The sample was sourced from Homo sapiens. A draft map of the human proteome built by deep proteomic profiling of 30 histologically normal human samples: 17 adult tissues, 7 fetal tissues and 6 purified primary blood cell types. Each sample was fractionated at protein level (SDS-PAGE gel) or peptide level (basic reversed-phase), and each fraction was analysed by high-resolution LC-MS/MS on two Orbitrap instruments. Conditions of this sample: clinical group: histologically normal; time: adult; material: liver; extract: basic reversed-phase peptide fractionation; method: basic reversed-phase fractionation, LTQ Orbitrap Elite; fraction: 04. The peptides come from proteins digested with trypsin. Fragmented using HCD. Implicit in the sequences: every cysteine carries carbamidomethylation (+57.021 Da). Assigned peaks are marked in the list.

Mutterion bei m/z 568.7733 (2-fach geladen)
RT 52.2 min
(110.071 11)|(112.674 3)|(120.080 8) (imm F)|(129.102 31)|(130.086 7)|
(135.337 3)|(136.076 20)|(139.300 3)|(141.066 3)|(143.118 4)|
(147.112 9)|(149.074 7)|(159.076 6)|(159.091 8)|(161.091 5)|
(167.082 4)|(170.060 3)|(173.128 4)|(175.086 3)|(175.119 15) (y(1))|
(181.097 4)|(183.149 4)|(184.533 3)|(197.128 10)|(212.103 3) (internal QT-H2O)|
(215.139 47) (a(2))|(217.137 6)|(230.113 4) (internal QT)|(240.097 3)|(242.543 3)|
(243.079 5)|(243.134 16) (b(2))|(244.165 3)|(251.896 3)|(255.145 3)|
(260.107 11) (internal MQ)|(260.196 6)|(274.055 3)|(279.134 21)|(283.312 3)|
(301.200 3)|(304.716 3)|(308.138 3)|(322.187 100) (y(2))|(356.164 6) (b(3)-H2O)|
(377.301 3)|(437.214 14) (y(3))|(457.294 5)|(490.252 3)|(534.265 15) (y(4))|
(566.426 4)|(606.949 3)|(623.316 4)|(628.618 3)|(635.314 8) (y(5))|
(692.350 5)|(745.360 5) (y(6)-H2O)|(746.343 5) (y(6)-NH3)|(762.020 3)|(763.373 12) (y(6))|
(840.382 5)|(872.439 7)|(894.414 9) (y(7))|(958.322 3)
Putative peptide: ELMQTPN(+0.98)FR - very strong
Calculated mass: 1135.5332 Da; Mass error: -1.0 ppm; Matched intensity: 51%; From protein: Glycerol-3-phosphate dehydrogenase [NAD(+)], cytoplasmic (GPD1, P21695); Protein positions: 179-187